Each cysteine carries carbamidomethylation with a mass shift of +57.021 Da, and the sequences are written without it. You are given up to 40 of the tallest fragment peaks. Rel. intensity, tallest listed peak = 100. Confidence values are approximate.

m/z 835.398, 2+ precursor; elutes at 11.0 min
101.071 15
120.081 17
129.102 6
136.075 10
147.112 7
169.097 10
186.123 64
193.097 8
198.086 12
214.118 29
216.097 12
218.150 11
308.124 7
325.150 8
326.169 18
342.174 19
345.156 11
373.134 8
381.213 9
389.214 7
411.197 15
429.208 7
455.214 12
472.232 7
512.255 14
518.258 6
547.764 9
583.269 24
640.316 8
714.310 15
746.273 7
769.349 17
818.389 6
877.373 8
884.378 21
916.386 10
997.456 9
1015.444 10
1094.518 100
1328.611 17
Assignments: 147.112 -> y1 +K, 218.150 -> y2 +A, 381.213 -> y3 +Y, 512.255 -> y4 +M, 640.316 -> y5 +Q, 769.349 -> y6 +E, 884.378 -> y7 +D, 997.456 -> y8 +L, 1094.518 -> y9 +P, 547.764 -> y9++, 1328.611 -> y11 +SF, 214.118 -> b2 +NV, 342.174 -> b3 +Q, 429.208 -> b4 +S, 129.102 -> y1-H2O, 325.150 -> b3-NH3, 411.197 -> b4-H2O, 186.123 -> a2, 198.086 -> int. QS-H2O, 216.097 -> int. QS, 326.169 -> int. PLD, 373.134 -> int. DEQ, 455.214 -> int. PLDE, 583.269 -> int. PLDEQ, 714.310 -> int. PLDEQM, 101.071 -> immonium Q, 120.081 -> immonium F, 136.075 -> immonium Y
Putative IDs:
#1 NVQSFPLDEQMYAK (99%)
Monoisotopic mass: 1668.7818 Da
Share of listed intensity explained: 84%
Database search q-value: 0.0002
Neutral mass: 1668.781 Da

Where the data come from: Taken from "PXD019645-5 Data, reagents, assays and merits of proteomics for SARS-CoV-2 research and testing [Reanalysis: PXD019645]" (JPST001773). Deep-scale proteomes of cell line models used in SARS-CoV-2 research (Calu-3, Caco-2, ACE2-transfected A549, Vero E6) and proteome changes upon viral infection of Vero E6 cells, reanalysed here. Digest: trypsin. The mass spectrometer was Orbitrap Fusion Lumos.